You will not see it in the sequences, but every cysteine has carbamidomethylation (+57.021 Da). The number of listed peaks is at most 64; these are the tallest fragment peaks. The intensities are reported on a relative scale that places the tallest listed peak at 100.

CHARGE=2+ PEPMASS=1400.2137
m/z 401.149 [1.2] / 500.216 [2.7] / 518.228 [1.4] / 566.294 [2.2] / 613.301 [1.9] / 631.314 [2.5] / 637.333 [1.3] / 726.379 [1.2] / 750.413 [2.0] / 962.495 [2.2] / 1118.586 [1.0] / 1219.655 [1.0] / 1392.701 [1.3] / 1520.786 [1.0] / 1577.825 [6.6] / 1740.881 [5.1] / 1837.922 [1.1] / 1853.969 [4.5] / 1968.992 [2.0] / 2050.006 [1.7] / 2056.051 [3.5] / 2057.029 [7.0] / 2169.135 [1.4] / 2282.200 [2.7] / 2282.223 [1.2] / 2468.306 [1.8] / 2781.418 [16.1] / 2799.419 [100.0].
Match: EMASVLISDLYGSTLTRPDIASGFQK
Conf.: confident, 99%
Lower-ranked matches: none in contention
Chemical formula: C123H199N31O41S
Theoretical neutral mass: 2798.4160 Da
Precursor mass error: -1.1 ppm
Backbone bonds with an ion: 15 of 25
Protein match: Programmed cell death protein 4 (NEMVEDRAFT_v1g233387, A7SMV1)
Protein positions: 194-219
Organism: Nematostella vectensis
Assignments: 566.294 [y5]; 637.333 [y6]; 750.413 [y7]; 962.495 [y9]; 1118.586 [y10]; 1219.655 [y11]; 1520.786 [y14]; 1577.825 [y15]; 1740.881 [y16]; 1853.969 [y17]; 1968.992 [y18]; 2056.051 [y19]; 2169.135 [y20]; 2282.200 [y21]; 2468.306 [y23]; 518.228 [b5]; 631.314 [b6]; 1837.922 [b17]; 2050.006 [b19]; 401.149 [b4-18]; 500.216 [b5-18]; 613.301 [b6-18]; 726.379 [b7-18]; 2799.419 [precursor]

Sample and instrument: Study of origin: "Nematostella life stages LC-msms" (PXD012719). Sample from Nematostella vectensis. Protease for the digest: trypsin. Spectra from Q Exactive. The software merged each recognised isotope cluster into one peak at charge 1.